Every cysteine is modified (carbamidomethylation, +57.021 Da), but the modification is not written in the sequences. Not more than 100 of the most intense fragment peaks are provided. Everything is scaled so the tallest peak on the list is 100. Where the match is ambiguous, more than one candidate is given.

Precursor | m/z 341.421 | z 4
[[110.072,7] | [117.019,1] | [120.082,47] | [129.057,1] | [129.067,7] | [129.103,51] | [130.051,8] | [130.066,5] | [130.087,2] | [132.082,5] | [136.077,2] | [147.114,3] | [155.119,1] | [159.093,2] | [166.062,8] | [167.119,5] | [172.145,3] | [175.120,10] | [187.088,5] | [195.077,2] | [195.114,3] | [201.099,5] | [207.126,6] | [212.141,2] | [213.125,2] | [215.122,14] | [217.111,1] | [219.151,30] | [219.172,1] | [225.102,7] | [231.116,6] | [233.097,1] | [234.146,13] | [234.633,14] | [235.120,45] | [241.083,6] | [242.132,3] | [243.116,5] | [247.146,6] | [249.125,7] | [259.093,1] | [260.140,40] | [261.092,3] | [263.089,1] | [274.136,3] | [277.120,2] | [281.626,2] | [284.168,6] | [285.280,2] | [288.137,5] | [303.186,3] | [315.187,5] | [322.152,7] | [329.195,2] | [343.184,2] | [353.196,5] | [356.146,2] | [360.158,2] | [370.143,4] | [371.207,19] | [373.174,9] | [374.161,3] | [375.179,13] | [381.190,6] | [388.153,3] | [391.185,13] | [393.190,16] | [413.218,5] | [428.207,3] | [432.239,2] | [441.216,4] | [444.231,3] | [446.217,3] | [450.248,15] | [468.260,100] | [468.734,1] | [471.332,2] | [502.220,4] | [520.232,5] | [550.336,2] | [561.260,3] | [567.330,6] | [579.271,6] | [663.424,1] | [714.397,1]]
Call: KMMEEFVPHSK - 0.99
Formula: C60H95N15O17S2; Protein: Nck-associated protein 1 (NCKAP1, Q9Y2A7); Neutral mass: 1361.655 Da; Residues the ladder does not order: K1-M3
Peak identities:
110.072	H immonium
120.082	F immonium
129.103	y1-H2O
130.087	y1-NH3
147.114	y1
187.088	b3-H2O^2
207.126	int PH-CO
219.151	int FV-CO
233.097	int ME-CO
234.146	y2
234.633	y4^2
235.120	int PH
241.083	int EE-H2O
242.132	b2-H2O
243.116	b2-NH3
247.146	int FV
249.125	int EF-CO
259.093	int EE
261.092	int ME
263.089	int MM
277.120	int EF
284.168	y5^2
322.152	int PHS
353.196	y3-H2O
371.207	y3
373.174	b3-H2O
374.161	b3-NH3
391.185	b3
413.218	y7-H2O^2
450.248	y4-H2O
468.260	y4
502.220	b4-H2O
520.232	b4
567.330	y5
714.397	y6

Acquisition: Organism(s): Homo sapiens. Cleaved with trypsin. Ion dissociation was performed by HCD.